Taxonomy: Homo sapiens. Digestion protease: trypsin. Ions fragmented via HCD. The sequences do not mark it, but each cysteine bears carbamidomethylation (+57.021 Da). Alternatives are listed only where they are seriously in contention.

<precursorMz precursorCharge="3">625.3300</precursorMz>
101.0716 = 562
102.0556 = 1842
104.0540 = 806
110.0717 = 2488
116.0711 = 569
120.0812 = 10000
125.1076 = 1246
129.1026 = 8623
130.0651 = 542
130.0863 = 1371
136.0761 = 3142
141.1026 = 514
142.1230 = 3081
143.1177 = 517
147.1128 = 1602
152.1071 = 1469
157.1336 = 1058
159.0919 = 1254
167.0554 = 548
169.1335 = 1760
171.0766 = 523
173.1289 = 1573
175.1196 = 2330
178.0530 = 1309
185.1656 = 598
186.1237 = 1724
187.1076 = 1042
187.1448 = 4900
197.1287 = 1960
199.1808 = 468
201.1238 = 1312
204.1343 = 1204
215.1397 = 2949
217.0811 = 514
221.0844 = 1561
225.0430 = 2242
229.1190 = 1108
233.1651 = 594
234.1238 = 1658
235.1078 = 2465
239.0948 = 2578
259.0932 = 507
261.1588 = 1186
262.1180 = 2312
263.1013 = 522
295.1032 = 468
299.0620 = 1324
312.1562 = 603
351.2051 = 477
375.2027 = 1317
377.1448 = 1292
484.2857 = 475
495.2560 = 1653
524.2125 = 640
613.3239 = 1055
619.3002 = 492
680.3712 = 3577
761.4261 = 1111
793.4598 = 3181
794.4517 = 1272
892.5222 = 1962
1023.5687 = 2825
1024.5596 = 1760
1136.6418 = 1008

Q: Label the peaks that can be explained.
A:
- y1 +K, 147.1128
- y2 +G, 204.1343
- y3 +F, 351.2051
- y5 +GS, 495.2560
- y7 +GK, 680.3712
- y8 +L, 793.4598
- y9 +V, 892.5222
- y10 +M, 1023.5687
- y11 +L, 1136.6418
- b2 +LT, 215.1397
- y1-H2O, 129.1026
- y1-NH3, 130.0863
- y2-H2O, 186.1237
- y2-NH3, 187.1076
- b2-H2O, 197.1287
- b3-H2O, 312.1562
- a2, 187.1448
- int(NFL), 375.2027
- int(DFN), 377.1448
- int(DFNF), 524.2125
- imm M, 104.0540
- imm F, 120.0812

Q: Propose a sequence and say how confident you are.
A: LTDFNFLMVLGKGSFGK
Chance of being right: 90%

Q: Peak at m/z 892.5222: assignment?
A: The peak at m/z 892.5222 belongs to y9, i.e. the last 9 residues (VLGKGSFGK), charge 1+.

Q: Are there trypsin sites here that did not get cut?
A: Missed cleavages: 1; C-terminal to K12.